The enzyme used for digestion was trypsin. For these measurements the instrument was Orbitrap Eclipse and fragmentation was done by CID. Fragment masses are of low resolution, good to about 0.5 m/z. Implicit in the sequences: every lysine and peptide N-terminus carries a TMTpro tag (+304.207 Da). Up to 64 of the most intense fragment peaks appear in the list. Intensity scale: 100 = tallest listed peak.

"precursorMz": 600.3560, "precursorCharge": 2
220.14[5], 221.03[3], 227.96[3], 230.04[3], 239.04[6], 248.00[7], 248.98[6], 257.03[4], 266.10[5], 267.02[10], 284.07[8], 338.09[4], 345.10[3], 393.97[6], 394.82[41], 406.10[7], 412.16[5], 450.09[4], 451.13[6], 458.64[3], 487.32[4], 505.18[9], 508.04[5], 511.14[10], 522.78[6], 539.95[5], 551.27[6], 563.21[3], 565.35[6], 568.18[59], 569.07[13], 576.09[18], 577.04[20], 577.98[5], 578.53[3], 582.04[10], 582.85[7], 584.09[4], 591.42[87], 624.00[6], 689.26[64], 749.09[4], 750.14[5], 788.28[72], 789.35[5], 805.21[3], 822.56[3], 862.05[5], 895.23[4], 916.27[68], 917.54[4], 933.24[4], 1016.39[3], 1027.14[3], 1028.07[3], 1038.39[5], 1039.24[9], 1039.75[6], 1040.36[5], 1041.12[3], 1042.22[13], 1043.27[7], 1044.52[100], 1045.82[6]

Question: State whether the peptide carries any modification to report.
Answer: Nope.

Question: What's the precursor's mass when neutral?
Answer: 1198.697 Da = 2 × (m/z − 1.00728).

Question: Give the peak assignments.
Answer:
y2	284.07
y3	412.16
y4	511.14
b1	406.10
b2	505.18
b3	576.09
b4	689.26
b5	788.28
b6	916.27
b7	1044.52
y2-NH3	267.02
y3-H2O	393.97
parent-H2O²⁺	591.42
b5 iso1	789.35

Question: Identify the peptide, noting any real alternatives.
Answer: TVALVQQH
Confidence: almost certain, 99%
Alternative assignments: none found

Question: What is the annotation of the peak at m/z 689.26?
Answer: The peak at m/z 689.26 is b4: the first 4 residues (TVAL), charge 1+.

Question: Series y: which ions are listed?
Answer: y2, y3 and y4.